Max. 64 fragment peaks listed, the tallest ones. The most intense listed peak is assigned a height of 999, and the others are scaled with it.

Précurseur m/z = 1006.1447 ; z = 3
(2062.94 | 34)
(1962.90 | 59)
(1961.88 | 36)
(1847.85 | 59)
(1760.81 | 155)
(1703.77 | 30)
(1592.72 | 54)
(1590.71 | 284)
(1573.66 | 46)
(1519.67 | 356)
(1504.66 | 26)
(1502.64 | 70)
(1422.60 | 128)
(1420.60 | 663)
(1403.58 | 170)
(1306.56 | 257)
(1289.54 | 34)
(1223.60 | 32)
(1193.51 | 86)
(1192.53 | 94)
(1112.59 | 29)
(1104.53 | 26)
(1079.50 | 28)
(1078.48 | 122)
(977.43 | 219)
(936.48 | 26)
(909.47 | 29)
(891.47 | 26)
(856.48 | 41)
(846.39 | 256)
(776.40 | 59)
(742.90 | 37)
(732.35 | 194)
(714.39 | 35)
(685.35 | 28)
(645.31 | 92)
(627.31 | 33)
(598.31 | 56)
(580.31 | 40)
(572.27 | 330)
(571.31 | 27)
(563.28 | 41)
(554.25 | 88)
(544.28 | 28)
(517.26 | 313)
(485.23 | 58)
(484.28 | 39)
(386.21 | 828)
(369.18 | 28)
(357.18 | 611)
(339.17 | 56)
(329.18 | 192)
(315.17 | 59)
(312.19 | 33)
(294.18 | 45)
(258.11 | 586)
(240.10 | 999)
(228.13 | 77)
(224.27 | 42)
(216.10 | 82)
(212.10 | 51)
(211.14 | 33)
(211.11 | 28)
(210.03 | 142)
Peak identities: y3 +PNR 386.21; y4 +M 517.26; y5 +Q 645.31; y6 +S 732.35; y7 +N 846.39; y8 +M 977.43; y9 +T 1078.48; y11 +NN 1306.56; y12 +N 1420.60; y13 +V 1519.67; y14 +A 1590.71; y16 +GL 1760.81; y17 +S 1847.85; y18 +N 1961.88; y19 +T 2062.94; b2 +(ac)-SQ 258.11; b3 +V 357.18; b4 +Q 485.23; b5 +S 572.27; y3-NH3 369.18; y11-NH3 1289.54; y12-NH3 1403.58; y13-NH3 1502.64; b2-H2O 240.10; b3-H2O 339.17; b5-H2O 554.25; b9-H2O 936.48; a3 329.18; PL internal 211.14; PN internal 212.10; QS internal 216.10; QV internal 228.13; PLT-H2O internal 294.18; PLT internal 312.19; VQS internal 315.17; PLTAT internal 484.28
Leading candidate: (ac)-SQVQSPLTATNSGLAVNNNTMNSQMPNR (very strong, 99%)
Modified residues: acetylation on the N-terminus
Theoretical neutral mass: 3015.4138 Da
Bonds covered: 19 of 27
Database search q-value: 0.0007
Protein's organism: Saccharomyces cerevisiae
Precursor neutral mass: 3015.412 Da

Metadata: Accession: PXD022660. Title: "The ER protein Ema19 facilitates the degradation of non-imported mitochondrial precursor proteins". Organisms in this study: Chlamydomonas reinhardtii and Saccharomyces cerevisiae. Experimental condition: material: cell lysate; medium: full medium with 2% glucose; extract: GFP-Trap co-immunoprecipitation, on-bead tryptic digest. Enzyme used for proteolysis: trypsin. Note that the instrument was Q Exactive HF. These are deconvoluted peaks, so an ion of higher charge, the precursor included, can appear at its 1+ m/z.